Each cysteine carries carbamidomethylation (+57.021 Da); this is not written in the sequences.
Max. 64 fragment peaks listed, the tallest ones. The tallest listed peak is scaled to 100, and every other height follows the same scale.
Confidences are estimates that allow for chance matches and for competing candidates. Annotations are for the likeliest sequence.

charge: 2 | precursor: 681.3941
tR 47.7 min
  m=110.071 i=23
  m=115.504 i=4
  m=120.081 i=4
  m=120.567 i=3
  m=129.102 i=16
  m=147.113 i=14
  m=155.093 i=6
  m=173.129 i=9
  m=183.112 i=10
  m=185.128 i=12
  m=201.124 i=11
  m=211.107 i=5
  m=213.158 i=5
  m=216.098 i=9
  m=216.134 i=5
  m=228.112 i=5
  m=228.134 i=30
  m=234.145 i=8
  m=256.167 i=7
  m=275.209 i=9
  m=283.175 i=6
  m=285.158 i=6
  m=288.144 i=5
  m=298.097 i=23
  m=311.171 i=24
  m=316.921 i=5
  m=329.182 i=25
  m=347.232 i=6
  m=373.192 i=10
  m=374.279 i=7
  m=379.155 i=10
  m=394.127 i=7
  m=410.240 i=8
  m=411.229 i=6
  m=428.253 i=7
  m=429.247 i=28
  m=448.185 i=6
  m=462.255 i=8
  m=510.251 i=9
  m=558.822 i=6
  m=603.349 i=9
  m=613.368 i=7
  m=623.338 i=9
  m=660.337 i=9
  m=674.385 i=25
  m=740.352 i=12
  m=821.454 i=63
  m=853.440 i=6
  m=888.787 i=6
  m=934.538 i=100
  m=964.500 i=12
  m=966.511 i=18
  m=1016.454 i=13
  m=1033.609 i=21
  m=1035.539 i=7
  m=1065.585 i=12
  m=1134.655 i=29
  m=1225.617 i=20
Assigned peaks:
147.113	y(1)
275.209	y(2)
374.279	y(3)
603.349	y(5)
674.385	y(6)
821.454	y(7)
411.229	y(7)²⁺
934.538	y(8)
1033.609	y(9)
1134.655	y(10)
228.134	b(2)
329.182	b(3)
428.253	b(4)
129.102	y(1)-H2O
558.822	y(10)-H2O²⁺
211.107	b(2)-NH3
311.171	b(3)-H2O
410.240	b(4)-H2O
173.129	internal-TV-CO
183.112	internal-TV-H2O
201.124	internal-TV
213.158	internal-VL
216.098	internal-NT
448.185	internal-FAND
120.081	imm(F)
Putative peptide: LNTVLFANDVKK
Confidence in the match: 0.99
Molecular formula: C62H104N16O18
Share of listed intensity explained: 58%
Backbone bonds with an ion: 9 of 11
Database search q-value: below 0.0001
From protein: FAD Malate-dehydrogenase (MDH-FAD) (TGME49_288500, S8GHC9)
Protein's organism: Toxoplasma gondii
Neutral mass: 1360.774 Da
Order not shown by the fragments: L1-N2, N8-D9
Further peaks fit a co-eluting peptide: HCVIIYDDLSK (2+, m/z 681.84): y(2) 234.145, b(2) 298.097, y(3) 347.232, y(4) 462.255, b(4) 510.251, b(5) 623.338, y(6) 740.352, y(8) 966.511, b(8) 1016.454, y(9) 1065.585, y(10) 1225.617

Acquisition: Organism: Toxoplasma gondii ME49. The sample: strain: ME49; extract: in-gel tryptic digest. Digested with trypsin. The data come from Orbitrap Eclipse.